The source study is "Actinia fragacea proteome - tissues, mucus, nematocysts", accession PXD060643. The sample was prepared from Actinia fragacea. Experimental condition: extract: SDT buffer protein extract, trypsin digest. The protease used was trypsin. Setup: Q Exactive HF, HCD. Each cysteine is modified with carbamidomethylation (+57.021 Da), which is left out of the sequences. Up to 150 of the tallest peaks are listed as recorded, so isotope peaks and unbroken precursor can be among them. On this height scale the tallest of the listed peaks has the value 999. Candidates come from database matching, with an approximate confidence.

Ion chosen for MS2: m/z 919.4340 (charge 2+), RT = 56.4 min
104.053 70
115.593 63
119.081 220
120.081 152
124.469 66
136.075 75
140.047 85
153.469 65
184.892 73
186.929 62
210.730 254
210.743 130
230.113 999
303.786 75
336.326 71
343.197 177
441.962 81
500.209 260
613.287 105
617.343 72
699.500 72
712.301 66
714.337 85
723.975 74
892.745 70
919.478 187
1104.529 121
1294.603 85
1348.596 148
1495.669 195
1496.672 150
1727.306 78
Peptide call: TQIFEDGGYLTIHQDT
Match probability: 90%
Other contenders: -
Modifications: none
Calculated monoisotopic mass: 1836.8530 Da
Precursor error: +0.2 ppm
Explained intensity: 55%
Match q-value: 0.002
Precursor neutral mass: 1836.853 Da
Termini: one end was not made by the enzyme
Annotated peaks: 120.081 = imm. F, 136.075 = imm. Y, 230.113 = b(2)+, 343.197 = b(3)+, 500.209 = y(4)+, 613.287 = y(5)+, 714.337 = y(6)+, 1104.529 = y(10)+, 1348.596 = y(12)+, 1495.669 = y(13)+, 1496.672 = y(13)+ M+1